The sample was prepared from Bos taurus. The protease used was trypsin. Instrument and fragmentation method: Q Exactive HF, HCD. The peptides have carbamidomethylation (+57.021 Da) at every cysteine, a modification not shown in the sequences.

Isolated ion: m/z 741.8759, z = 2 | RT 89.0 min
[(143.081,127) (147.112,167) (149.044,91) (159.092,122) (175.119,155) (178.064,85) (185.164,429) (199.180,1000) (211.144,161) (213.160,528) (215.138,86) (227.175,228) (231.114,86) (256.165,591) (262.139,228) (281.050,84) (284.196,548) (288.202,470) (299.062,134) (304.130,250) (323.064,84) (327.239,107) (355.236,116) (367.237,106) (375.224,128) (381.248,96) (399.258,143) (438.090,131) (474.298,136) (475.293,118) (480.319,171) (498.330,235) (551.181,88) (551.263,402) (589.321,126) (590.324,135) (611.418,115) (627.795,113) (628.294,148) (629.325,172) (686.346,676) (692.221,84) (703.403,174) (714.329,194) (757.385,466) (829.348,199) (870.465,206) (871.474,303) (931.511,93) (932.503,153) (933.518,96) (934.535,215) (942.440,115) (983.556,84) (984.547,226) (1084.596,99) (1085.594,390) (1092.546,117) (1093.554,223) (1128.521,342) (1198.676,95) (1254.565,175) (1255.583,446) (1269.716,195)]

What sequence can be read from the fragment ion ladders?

A precursor at m/z 741.8759 with charge 2+ means a neutral mass of 1481.737 Da.

y fragments, read from the C-terminus, starting with one water and one proton (19.018):
y1 147.112: +128.094 = K
y? 551.263: +404.151 = a stretch of undetermined residues
y? 714.329: +163.066 = Y
y? 829.348: +115.019 = D
y? 942.440: +113.092 = L/I
y? 1128.521: +186.081 = W
Step from the last y ion to MH+: 354.22 = a stretch of undetermined residues

Start at 1.007 (a proton) and follow the b series from the N-terminus:
b2 143.081: +142.074 = perhaps A + A
b3 256.165: +113.084 = L/I
b4 355.236: +99.071 = V

The steps fix <gap 142.074>LVWLDY<gap 404.151>K, where a mass stands for residues that they leave open. I and L are not distinguished.

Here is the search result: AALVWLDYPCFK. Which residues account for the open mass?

AA weighs 142.074, for the gap of 142.074.
PC[+57.0215]F weighs 404.152, for the gap of 404.151.
The peptide's calculated mass is 1481.738 Da.

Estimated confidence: 99%
Peak labels: 143.081 -> b2, 147.112 -> y1, 159.092 -> Imm-W, 256.165 -> b3, 327.239 -> a4, 355.236 -> b4, 551.263 -> y4, 714.329 -> y5, 829.348 -> y6, 942.440 -> y7, 1128.521 -> y8
Probable co-eluting peptide: VIAITLLAGPEDLR (2+), giving 175.119 -> y1, 213.160 -> b2, 284.196 -> b3, 288.202 -> y2, 498.330 -> b5, 629.325 -> y5, 686.346 -> y6, 757.385 -> y7, 870.465 -> y8, 983.556 -> y9, 1084.596 -> y10